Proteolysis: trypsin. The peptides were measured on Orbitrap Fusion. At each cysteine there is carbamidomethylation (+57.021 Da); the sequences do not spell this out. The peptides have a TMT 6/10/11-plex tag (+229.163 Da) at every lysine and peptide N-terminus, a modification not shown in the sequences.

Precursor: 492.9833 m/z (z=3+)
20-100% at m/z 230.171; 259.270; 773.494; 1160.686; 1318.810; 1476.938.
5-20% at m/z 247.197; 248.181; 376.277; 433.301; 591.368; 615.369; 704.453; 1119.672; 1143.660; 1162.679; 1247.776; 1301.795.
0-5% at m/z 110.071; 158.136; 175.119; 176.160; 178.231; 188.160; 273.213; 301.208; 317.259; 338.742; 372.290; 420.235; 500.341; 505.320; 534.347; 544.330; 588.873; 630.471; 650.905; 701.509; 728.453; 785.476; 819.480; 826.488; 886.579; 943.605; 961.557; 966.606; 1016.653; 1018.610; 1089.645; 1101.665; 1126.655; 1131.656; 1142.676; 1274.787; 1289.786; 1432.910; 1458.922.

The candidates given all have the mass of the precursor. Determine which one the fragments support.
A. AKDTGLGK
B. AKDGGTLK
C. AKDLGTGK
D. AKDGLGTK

Candidate C, AKDLGTGK. b and y ion matches: 8 for A, 7 for B, 12 for C and 9 for D.

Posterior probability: 0.99
Peak identities: 376.277: y1 | 433.301: y2 | 534.347: y3 | 591.368: y4 | 704.453: y5 | 819.480: y6 | 588.873: y7++ | 301.208: b1 | 773.494: b3 | 886.579: b4 | 943.605: b5 | 1101.665: b7 | 273.213: a1 | 630.471: a2 | 1476.938: precursor | 230.171: tag ion